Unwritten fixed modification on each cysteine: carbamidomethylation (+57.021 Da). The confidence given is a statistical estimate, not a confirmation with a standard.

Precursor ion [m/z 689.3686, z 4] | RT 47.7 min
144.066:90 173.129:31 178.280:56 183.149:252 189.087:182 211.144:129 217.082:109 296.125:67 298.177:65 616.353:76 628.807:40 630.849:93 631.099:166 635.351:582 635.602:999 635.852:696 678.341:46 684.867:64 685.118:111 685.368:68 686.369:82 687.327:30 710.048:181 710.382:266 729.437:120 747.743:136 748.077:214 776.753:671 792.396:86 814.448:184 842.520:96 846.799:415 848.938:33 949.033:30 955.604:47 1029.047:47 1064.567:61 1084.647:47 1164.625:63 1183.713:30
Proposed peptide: DTPLSLACSGGRQEVVELLLARGANK 99%
Mods: only the fixed ones; Theoretical neutral mass: 2753.4494 Da; Intensity explained: 90%; Bond coverage: 13 of 25
Annotation:
  183.149 PL-CO internal
  189.087 a2
  211.144 PL internal
  217.082 b2
  296.125 b3-H2O
  298.177 PLS internal
  616.353 y6
  635.351 y24^4
  635.602 y24^4 M+1
  635.852 y24^4 M+2
  684.867 precursor-H2O^4
  685.118 precursor-NH3^4
  685.368 precursor-NH3^4 M+1
  686.369 y19^3
  710.048 y20^3
  710.382 y20^3 M+1
  729.437 y7
  747.743 y21^3
  748.077 y21^3 M+1
  776.753 y22^3
  814.448 y23^3
  842.520 y8
  846.799 y24^3
  949.033 y18^2
  955.604 y9
  1029.047 y19^2
  1064.567 y20^2
  1084.647 y10
  1164.625 y22^2
  1183.713 y11

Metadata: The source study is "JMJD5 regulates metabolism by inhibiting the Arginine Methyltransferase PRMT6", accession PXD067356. The study covers Homo sapiens and Mus musculus. The sample: genotype: JMJD5 catalytically dead mutant. Protein digestion was performed with trypsin. MS/MS on Orbitrap Fusion Lumos, fragmentation by HCD.